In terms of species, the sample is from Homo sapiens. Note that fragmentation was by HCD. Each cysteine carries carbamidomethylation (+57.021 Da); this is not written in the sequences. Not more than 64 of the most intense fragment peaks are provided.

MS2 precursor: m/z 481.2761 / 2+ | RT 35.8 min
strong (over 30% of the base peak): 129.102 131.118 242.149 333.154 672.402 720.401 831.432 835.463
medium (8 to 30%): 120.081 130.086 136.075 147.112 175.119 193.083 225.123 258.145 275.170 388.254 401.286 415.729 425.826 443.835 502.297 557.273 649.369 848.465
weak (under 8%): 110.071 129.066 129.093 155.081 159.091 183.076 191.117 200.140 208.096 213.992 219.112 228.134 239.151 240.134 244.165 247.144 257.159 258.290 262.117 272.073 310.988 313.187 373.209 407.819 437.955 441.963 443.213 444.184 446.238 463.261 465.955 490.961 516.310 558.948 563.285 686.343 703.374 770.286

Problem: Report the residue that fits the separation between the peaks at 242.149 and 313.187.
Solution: That is a gap of 71.038, so it matches alanine (A) (residue mass 71.037).

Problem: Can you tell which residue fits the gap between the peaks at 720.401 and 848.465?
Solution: The residue mass of glutamine (Q) is 128.059, which matches the gap of 128.064.

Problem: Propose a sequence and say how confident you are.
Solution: IQAFNLQK, probability 0.99

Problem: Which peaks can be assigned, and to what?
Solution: 120.08 = imm. F | 129.10 = y1-H2O | 130.09 = y1-NH3 | 147.11 = y1 | 191.12 = internal-AF-CO | 200.14 = internal-NL-CO | 219.11 = internal-AF | 225.12 = b2-NH3 | 228.13 = internal-NL | 242.15 = b2 | 257.16 = y2-H2O | 258.15 = y2-NH3 | 262.12 = internal-FN | 275.17 = y2 | 313.19 = b3 | 333.15 = internal-AFN | 388.25 = y3 | 446.24 = internal-AFNL | 502.30 = y4 | 557.27 = b5-NH3 | 649.37 = y5 | 703.37 = y6-NH3 | 720.40 = y6 | 831.43 = y7-NH3 | 848.47 = y7

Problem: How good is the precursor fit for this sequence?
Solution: By calculation the m/z is 481.2769, which means an error of -1.7 ppm.